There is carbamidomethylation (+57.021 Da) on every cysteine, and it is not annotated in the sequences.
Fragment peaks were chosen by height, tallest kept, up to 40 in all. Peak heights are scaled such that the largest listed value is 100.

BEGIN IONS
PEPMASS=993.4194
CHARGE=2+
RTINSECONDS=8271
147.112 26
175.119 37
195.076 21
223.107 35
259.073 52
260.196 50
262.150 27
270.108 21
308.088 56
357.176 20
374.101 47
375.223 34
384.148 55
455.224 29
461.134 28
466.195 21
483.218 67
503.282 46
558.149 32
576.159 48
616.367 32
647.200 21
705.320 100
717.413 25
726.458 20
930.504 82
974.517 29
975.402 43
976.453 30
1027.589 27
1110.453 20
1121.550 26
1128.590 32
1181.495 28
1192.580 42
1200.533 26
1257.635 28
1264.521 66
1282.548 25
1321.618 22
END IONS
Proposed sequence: EM[Oxidation]DSDAEAM[Oxidation]EQTIQDLK
How sure: 0.99
Elemental formula: C78H128N20O36S2; Mass error: +0.0 ppm; Matched intensity: 41%; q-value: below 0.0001; Source protein: DCC-interacting protein 13-alpha (appl1, A0A8M9PV15); Protein's organism: Danio rerio; Order not shown by the fragments: E1-A6, E10-Q11
Ion assignments:
y1	147.112
b2-H2O	259.073
y2	260.196
int IQD	357.176
b3-H2O	374.101
y3	375.223
b4-H2O	461.134
y4	503.282
b5-H2O	576.159
y5	616.367
b6-H2O	647.200
y6	717.413
y8	974.517
y9	1121.550
y10-CH4SO	1128.590
y10	1192.580
y11-CH4SO	1257.635
y11	1321.618

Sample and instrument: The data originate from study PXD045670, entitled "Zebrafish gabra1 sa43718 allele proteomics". Species of origin: Danio rerio. The sample: material: whole brain homogenate. Peptides were generated by digestion with trypsin. Mass spectrometer used: Q Exactive.